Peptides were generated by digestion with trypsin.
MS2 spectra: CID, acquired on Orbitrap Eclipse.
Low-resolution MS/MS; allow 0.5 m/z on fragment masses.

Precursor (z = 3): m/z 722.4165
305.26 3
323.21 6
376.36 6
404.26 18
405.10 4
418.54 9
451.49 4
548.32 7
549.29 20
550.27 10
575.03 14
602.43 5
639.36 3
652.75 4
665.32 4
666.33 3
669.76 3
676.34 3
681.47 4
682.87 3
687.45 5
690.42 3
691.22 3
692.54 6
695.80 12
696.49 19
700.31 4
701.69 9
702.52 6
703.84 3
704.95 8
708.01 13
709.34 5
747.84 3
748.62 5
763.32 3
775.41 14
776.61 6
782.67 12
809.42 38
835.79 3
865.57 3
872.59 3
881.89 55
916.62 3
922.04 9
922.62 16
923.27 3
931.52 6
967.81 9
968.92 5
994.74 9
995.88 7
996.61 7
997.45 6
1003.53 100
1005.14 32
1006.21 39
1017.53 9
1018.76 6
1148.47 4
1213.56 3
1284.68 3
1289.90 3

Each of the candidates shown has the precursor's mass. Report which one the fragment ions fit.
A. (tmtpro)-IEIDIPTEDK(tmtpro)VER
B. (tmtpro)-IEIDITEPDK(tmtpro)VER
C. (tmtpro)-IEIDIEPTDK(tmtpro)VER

C, which is (tmtpro)-IEIDIEPTDK(tmtpro)VER.

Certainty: 0.99
Fragment annotation:
- 418.54: y4++ or b1+
- 549.29: b7-H2O++ or b7-NH3++
- 575.03: y7++
- 639.36: y8++
- 695.80: y9++
- 775.41: b4+
- 776.61: b4+ iso1
- 881.89: b10++
- 922.62: b11-H2O++
- 931.52: b11++
- 1017.53: b6+